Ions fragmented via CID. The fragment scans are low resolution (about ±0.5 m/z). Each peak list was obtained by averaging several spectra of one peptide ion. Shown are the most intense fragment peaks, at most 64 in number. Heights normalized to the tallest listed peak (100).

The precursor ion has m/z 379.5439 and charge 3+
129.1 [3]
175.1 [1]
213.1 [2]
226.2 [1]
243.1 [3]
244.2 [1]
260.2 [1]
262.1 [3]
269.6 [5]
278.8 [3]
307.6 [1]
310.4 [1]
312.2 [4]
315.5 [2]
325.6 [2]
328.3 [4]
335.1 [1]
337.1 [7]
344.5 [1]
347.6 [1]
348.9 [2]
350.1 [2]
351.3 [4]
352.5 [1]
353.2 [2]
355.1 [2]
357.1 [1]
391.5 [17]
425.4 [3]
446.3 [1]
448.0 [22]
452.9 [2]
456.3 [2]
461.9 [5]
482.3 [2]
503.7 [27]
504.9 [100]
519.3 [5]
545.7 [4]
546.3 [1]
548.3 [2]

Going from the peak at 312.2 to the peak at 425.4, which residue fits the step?
With a residue mass of 113.1, leucine or isoleucine (L/I) matches the gap of 113.2.

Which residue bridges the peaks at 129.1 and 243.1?
Observed 114.0, residue mass 114.0, matched to asparagine (N).

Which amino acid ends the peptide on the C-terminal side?
Arginine [R].

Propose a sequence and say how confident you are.
GANIDQLIHR
Posterior probability: 99%
Lower-ranked matches: -

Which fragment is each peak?
* 504.9 = y8++
* 448.0 = y7++
* 391.5 = y6++
* 312.2 = y2+
* 129.1 = b2+
* 425.4 = y3+
* 243.1 = b3+

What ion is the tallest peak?
At m/z 504.9: y8++, corresponding to the last 8 residues (NIDQLIHR), charge 2+.

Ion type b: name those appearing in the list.
b2 and b3.

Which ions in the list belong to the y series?
y2, y3, y6, y7 and y8.

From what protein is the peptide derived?
Putative lipoprotein AcfD homolog (yghJ, P0CK95), residues 345 to 354.